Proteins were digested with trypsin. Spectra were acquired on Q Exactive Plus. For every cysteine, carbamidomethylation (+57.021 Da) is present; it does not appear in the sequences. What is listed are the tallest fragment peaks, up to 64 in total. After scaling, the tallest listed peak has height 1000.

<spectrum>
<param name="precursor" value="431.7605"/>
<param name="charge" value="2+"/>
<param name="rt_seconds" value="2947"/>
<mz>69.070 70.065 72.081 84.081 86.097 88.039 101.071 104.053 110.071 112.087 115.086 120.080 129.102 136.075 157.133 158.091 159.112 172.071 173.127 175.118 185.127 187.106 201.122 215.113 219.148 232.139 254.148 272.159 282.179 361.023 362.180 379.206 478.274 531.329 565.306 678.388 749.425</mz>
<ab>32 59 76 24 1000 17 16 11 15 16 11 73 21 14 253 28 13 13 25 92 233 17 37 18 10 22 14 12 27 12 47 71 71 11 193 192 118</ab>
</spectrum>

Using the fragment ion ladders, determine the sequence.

The precursor sits at m/z 431.7605 with charge 2+, so the neutral mass is 861.506 Da.

y series (read from the C-terminus; start 19.018, water plus a proton):
y1 175.118: +156.100 = R
y2 232.139: +57.021 = G
y3 379.206: +147.067 = F
y4 478.274: +99.068 = V
y5 565.306: +87.032 = S
y6 678.388: +113.082 = L/I
y7 749.425: +71.037 = A
Spacing between the final y ion and MH+: 113.09 = L/I

So the match is IALSVFGR, and its mass works out to 861.507 Da. These steps cannot tell L from I.

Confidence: almost certain
Fragment assignments:
| m/z | ion |
|---|---|
| 86.097 | L/I immonium |
| 157.133 | a2 |
| 185.127 | b2 |
| 565.306 | y5 |
| 678.388 | y6 |
| 749.425 | y7 |
| 175.118 | y1 |
| 72.081 | V immonium |
| 120.080 | F immonium |
| 379.206 | y3 |
| 478.274 | y4 |
| 362.180 | y3-NH3 |
| 201.122 | int(LS) |
| 158.091 | y1-NH3 |
| 173.127 | int(LS-CO) |
| 232.139 | y2 |
| 215.113 | y2-NH3 |
| 187.106 | int(SV) |
| 112.087 | R-NH3 immonium |
| 254.148 | int(ALS-H2O) |
| 159.112 | int(SV-CO) |
| 272.159 | int(ALS) |